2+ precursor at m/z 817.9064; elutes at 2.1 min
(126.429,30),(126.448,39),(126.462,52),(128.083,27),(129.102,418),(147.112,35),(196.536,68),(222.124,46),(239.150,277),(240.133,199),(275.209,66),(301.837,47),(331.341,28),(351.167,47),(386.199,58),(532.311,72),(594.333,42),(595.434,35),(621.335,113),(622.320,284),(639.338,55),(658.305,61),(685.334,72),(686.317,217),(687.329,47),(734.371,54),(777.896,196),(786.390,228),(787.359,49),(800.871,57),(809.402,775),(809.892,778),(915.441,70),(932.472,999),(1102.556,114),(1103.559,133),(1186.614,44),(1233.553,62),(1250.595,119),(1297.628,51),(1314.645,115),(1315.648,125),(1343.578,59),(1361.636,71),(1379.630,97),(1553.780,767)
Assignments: 129.102 = y1-H2O; 147.112 = y1; 239.150 = b2-H2O; 240.133 = b2-NH3; 275.209 = y2; 532.311 = y4; 685.334 = b6-H2O; 686.317 = b6-NH3; 734.371 = y6; 809.402 = parent-NH3(2+); 915.441 = y8-NH3; 932.472 = y8; 1343.578 = b12-NH3; 1361.636 = y12-NH3
Suggested sequence: QKEM[Oxidation]GLPTSDEQKK - 99%
Modifications: oxidation on M4; Chemical formula: C67H115N19O26S; Calculated monoisotopic mass: 1633.7981 Da; Precursor error: +0.1 ppm; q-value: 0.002; Protein: Nuclear movement protein nudC (SMACR_05775, A0A8S8ZL94); Precursor neutral mass: 1633.798 Da; Residues whose order the peaks leave open: Q1-L6, P7-T8, S9-D10, E11-Q12

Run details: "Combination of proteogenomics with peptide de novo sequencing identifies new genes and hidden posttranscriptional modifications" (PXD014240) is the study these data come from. The sample originates from Sordaria macrospora. Sample conditions: strain: R19027 (wild type); genotype: wild type; genome: PRJNA391581; material: mycelium; time: 7 days; medium: BMM liquid medium; method: trypsin digestion, pH 8. Proteins were digested with trypsin.